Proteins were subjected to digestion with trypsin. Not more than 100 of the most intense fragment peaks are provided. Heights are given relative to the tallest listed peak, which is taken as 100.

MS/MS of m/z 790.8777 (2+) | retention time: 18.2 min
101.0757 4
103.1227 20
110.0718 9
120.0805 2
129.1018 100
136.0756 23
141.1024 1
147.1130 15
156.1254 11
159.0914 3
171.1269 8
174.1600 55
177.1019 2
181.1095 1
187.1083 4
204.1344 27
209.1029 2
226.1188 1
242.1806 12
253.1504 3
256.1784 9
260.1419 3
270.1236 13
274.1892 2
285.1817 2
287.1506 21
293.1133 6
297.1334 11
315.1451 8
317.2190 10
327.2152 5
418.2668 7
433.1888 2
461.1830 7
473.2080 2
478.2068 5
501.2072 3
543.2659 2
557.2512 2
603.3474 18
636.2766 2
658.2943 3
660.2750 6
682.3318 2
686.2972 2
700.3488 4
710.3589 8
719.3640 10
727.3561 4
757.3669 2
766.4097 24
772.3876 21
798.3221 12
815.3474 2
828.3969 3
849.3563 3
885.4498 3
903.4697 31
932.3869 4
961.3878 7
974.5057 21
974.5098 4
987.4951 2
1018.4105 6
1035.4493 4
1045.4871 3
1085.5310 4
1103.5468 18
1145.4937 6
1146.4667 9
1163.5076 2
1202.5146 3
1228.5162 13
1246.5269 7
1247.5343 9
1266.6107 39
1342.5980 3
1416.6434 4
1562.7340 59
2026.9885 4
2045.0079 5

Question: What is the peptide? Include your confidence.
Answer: QWYEAHYGQTLGK, confident, 99%

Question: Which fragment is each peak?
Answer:
ion	m/z
imm(H)	110.0718
y1-H2O	129.1018
imm(Y)	136.0756
y1	147.1130
imm(W)	159.0914
internal AH-CO	181.1095
y2-NH3	187.1083
y2	204.1344
internal AH	209.1029
a2	287.1506
internal YE	293.1133
b2-H2O	297.1334
b2	315.1451
y3	317.2190
y4	418.2668
b3-NH3	461.1830
b3	478.2068
internal YEAH	501.2072
y6	603.3474
b5-H2O	660.2750
y7	766.4097
b6-NH3	798.3221
b6	815.3474
y8-H2O	885.4498
y8	903.4697
b7-NH3	961.3878
y9	974.5057
b8-NH3	1018.4105
y10-H2O	1085.5310
y10	1103.5468
b9-NH3	1146.4667
b10-H2O	1246.5269
b10-H2O iso1	1247.5343
y11	1266.6107
b12-H2O	1416.6434

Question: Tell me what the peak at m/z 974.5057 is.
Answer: m/z 974.5057 is due to y9, that is, the last 9 residues (AHYGQTLGK), charge 1+.

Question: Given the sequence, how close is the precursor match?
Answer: Theory gives m/z 790.8782; the error is then -0.7 ppm.